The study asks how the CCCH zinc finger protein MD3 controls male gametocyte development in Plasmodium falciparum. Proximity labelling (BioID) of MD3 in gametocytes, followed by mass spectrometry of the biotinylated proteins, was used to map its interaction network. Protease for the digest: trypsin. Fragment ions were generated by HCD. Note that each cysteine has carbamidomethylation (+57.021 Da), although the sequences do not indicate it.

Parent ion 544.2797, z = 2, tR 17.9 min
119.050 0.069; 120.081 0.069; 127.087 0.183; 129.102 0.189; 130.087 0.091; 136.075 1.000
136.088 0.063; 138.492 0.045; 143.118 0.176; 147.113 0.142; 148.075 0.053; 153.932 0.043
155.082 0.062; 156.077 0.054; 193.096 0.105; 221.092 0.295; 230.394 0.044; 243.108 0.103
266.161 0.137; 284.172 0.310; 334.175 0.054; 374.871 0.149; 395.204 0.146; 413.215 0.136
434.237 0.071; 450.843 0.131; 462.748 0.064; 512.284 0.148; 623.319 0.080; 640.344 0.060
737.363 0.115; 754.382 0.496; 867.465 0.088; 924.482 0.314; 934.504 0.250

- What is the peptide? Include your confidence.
  1) YGINQVEHK [0.99]

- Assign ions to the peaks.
  y1 (147.113), y2 (284.172), y3 (413.215), y4 (512.284), y5 (640.344), y6 (754.382), y7 (867.465), y7++ (434.237), y8 (924.482), y8++ (462.748), b2 (221.092), b3 (334.175), y1-H2O (129.102), y1-NH3 (130.087), y2-H2O (266.161), y3-H2O (395.204), y5-NH3 (623.319), y6-NH3 (737.363), a2 (193.096), internal-NQ (243.108), imm(Y) (136.075)

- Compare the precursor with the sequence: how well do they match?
  Expected m/z 544.2802; deviation -0.9 ppm.

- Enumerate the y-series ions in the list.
  y1, y2, y3, y4, y5, y6, y7 and y8.

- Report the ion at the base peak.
  m/z: 136.075 | Ion: imm(Y) | Description: the immonium ion of tyrosine